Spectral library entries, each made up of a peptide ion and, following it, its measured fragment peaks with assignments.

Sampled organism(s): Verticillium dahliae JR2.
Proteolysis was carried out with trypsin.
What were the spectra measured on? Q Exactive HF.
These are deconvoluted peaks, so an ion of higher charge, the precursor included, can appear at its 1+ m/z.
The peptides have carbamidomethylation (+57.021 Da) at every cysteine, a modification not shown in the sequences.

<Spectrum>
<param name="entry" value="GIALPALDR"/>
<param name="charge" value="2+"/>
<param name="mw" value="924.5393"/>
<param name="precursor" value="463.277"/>
<MZ>70.0659 72.0814 75.0559 84.0815 86.0971 129.1027 141.1018 143.1181 157.1335 169.0979 171.1131 175.1193 185.1289 197.1292 215.1390 223.0646 242.1502 248.1604 282.1810 327.2389 359.0281 360.0274 397.2074 403.2295 430.0894 474.2687 529.3467 554.2934 571.3205 684.4052 685.4320 755.4419</MZ>
<rel>6.4 2.5 2.6 1.8 17.8 3.5 1.0 43.0 5.9 4.1 40.4 17.5 1.0 5.8 3.0 1.7 50.2 1.1 1.9 3.4 2.3 7.6 1.0 1.8 2.5 4.4 5.1 3.6 100.0 5.5 4.4 19.7</rel>
<ann>"Imm-P" "" "" "" "Imm-L/I" "" "internal PA-28" "a2" "internal IA-28" "internal PA" "b2" "y1" "internal IA" "" "" "" "b3" "" "internal ALP" "" "" "" "internal PALD" "y3" "" "y4" "" "y5-17" "y5" "y6" "" "y7"</ann>
</Spectrum>
Estimated confidence: 99%

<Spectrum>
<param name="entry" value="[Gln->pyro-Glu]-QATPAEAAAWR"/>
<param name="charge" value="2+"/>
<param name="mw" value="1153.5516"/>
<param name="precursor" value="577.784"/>
<MZ>84.0450 84.0813 86.0970 89.0605 101.0716 102.0555 110.0715 120.0811 129.1026 133.0861 136.0758 141.1026 143.1184 147.1131 155.0703 159.0921 169.0972 175.1190 183.1499 228.1348 246.1557 255.1453 284.1247 284.1606 298.1400 301.1883 355.0689 355.1258 361.2011 363.1677 369.1768 381.1761 432.2355 452.2146 503.2724 561.3064 574.3093 703.3533 774.3899 871.4429</MZ>
<rel>10.6 11.0 41.6 9.0 11.8 6.7 11.8 20.7 17.6 13.8 27.5 24.7 7.3 7.6 9.6 10.2 35.9 31.7 7.1 6.7 14.3 19.4 6.7 7.9 40.5 8.4 8.2 7.9 15.0 12.4 10.7 13.6 27.5 9.1 38.9 10.3 69.2 61.7 46.9 100.0</rel>
<ann>"a1" "" "" "" "Imm-Q" "Imm-E" "" "" "" "" "" "internal PA-28" "" "" "" "Imm-W" "internal PA" "y1" "" "" "" "" "b3" "" "internal PAE" "" "" "" "y2" "b4-18" "internal PAEA" "b4" "y3" "b5" "y4" "" "y5" "y6" "y7" "y8"</ann>
</Spectrum>
Estimated confidence: 99%

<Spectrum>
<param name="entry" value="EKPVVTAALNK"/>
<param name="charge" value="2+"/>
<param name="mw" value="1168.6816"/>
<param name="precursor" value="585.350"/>
<MZ>84.0814 86.0972 102.0919 110.0718 129.1024 136.0759 147.1136 169.1337 175.1194 184.1699 195.1128 197.1286 202.1071 222.1243 222.7665 240.1345 244.1309 258.1457 261.1564 284.1853 296.1957 302.1969 324.1465 343.1987 357.2134 374.2417 385.2719 402.2146 445.2770 467.3496 485.3609 491.7385 516.3151 539.3188 617.3607 652.4045 716.4327 815.5004 845.4210 912.5532</MZ>
<rel>12.8 7.4 18.9 5.8 100.0 4.4 5.4 21.8 7.5 2.5 2.4 20.6 11.6 12.6 3.1 50.8 2.5 2.3 9.5 14.5 8.9 2.3 6.9 4.9 2.8 2.6 8.7 5.4 5.8 6.9 8.1 2.7 5.5 9.8 16.8 2.4 29.9 7.6 5.1 71.6</rel>
<ann>"Imm-K-17" "Imm-L/I" "" "" "y1-18" "" "y1" "internal PV-28" "" "" "" "internal PV" "" "" "" "b2-18" "y2-17" "b2" "y2" "" "internal PVV" "" "" "internal VTAA" "y3-17" "y3" "" "" "y4" "" "" "" "y5" "internal PVVTAA" "y6" "" "y7" "y8" "" "y9"</ann>
</Spectrum>
Estimated confidence: 99%